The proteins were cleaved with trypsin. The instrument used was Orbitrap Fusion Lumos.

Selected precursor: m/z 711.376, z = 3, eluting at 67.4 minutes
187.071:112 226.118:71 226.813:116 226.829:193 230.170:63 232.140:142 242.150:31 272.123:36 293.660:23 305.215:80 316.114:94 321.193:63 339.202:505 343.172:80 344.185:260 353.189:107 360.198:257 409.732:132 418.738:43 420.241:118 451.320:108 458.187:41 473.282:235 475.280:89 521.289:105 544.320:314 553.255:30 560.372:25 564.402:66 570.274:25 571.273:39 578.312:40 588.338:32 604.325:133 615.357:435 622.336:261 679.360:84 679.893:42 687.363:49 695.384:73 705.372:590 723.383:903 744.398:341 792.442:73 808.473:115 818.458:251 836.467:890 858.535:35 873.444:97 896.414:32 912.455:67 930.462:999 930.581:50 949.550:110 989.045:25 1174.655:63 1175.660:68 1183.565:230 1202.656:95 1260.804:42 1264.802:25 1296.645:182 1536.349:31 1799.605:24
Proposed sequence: [TMTpro]-DTTTIID[Dehydrated]GVGEEAAIQGR
Conf.: fairly confident
Elemental formula: C84[13C]7H151N23[15N]2O33; Theoretical neutral mass: 2131.1082 Da; Cleavages seen: 14 of 17
Assignments: {"y2": 232.140, "y3": 360.198, "y4": 473.282, "y5": 544.320, "y6": 615.357, "y7": 744.398, "y8": 873.444, "y9": 930.462, "y12": 1183.565, "y13": 1296.645, "y14++": 705.372, "b1": 420.241, "b2": 521.289, "b3": 622.336, "b4": 723.383, "b5": 836.467, "b6": 949.550, "b9": 1202.656, "y3-NH3": 343.172, "y9-H2O": 912.455, "b3-H2O": 604.325, "b5-H2O": 818.458, "a4": 695.384, "a5": 808.473, "a9": 1174.655, "GE internal": 187.071, "IQ internal": 242.150, "EAA internal": 272.123, "GEE internal": 316.114, "tag ion": 305.215, "a9 isotope": 1175.660}